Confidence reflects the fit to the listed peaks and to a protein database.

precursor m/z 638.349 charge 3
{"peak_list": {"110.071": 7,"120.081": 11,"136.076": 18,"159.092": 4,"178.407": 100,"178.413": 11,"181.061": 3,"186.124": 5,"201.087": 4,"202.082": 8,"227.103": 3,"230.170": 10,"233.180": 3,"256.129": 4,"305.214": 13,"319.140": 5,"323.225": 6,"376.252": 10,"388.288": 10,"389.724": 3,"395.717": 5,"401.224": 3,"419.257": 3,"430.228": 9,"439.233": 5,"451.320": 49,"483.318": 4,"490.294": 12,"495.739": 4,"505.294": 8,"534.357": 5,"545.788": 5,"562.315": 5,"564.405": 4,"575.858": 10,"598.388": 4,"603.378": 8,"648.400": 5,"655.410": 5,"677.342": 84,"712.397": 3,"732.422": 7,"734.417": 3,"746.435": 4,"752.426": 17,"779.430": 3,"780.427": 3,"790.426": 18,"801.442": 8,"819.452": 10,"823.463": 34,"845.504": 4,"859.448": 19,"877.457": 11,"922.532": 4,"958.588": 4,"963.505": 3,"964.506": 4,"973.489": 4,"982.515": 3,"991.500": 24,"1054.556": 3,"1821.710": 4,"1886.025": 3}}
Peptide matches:
1) (tmtpro)-AEGDISNVAN(-nh3)GFK(tmtpro): 75%
Matched peaks:
451.320	y1
598.388	y2
655.410	y3
752.426	y4
823.463	y5
922.532	y6
376.252	b1
505.294	b2
562.315	b3
677.342	b4
790.426	b5
877.457	b6
991.500	b7
734.417	y4-H2O
859.448	b6-H2O
973.489	b7-H2O
963.505	a7
202.082	int. SN
120.081	imm(F)
305.214	cleaved tag
964.506	a7 isotope

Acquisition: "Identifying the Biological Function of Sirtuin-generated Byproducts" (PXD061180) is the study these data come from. Sample organism: Homo sapiens. Conditions of this sample: strain: HCT116; material: cell lysate; extract: soluble fraction after 48-58 °C heat gradient; multiplexed treatments: water control, O-acetyl-ADP-ribose, ADP-ribose, nicotinamide, NAD, AMP (1 mM each). The protease used was trypsin. Recorded with HCD fragmentation (instrument: Orbitrap Fusion Lumos).